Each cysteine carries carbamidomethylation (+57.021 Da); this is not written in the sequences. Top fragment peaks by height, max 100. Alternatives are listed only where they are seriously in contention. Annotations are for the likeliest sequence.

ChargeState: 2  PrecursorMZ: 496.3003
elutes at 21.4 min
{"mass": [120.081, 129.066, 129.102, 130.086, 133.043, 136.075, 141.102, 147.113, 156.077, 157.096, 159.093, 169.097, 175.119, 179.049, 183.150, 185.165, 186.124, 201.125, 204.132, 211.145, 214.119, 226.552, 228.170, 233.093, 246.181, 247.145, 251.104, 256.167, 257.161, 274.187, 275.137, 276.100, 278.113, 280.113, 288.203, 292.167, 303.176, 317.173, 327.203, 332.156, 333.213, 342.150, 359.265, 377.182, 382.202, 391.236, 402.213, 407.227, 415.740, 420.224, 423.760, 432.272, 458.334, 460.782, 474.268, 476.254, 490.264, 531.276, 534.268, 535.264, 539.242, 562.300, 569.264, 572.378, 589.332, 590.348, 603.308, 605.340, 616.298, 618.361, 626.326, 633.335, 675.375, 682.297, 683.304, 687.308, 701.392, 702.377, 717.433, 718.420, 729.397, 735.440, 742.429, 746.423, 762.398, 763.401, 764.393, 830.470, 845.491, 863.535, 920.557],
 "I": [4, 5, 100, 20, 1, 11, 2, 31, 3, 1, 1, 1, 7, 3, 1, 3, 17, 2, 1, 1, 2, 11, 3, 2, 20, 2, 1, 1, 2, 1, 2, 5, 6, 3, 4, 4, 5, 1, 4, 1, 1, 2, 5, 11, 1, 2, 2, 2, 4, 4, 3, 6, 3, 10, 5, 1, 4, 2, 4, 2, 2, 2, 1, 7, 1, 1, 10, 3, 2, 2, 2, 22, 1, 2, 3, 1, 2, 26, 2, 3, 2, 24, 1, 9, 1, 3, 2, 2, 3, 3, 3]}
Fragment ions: 147.11 is y1+ +K, 246.18 is y2+ +V, 359.27 is y3+ +I, 458.33 is y4+ +V, 572.38 is y5+ +N, 735.44 is y6+ +Y, 863.54 is y7+ +K, 432.27 is y7++, 920.56 is y8+ +G, 460.78 is y8++, 129.07 is b2+ +AG, 257.16 is b3+ +K, 420.22 is b4+ +Y, 534.27 is b5+ +N, 633.34 is b6+ +V, 317.17 is b6++, 746.42 is b7+ +I, 845.49 is b8+ +V, 129.10 is y1-H2O+, 130.09 is y1-NH3+, 228.17 is y2-H2O+, 718.42 is y6-NH3+, 423.76 is y7-NH3++, 402.21 is b4-H2O+, 729.40 is b7-NH3+, 605.34 is a6+, 327.20 is int(NVI), 377.18 is int(YNV), 490.26 is int(YNVI), 136.08 is imm. Y
Putative peptide: AGKYNVIVK [99%]
Chemical formula: C46H78N12O12; Monoisotopic mass: 990.5862 Da; Explained intensity: 63%; Bond coverage: 8 of 8; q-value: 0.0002; Observed mass: 990.586 Da

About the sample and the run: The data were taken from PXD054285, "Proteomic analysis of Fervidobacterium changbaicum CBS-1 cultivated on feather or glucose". This one is from Fervidobacterium changbaicum. Recorded for this sample: strain: CBS-1; genome: CP026721. Proteins were proteolysed with trypsin. Mass spectrometer: Orbitrap Exploris 480.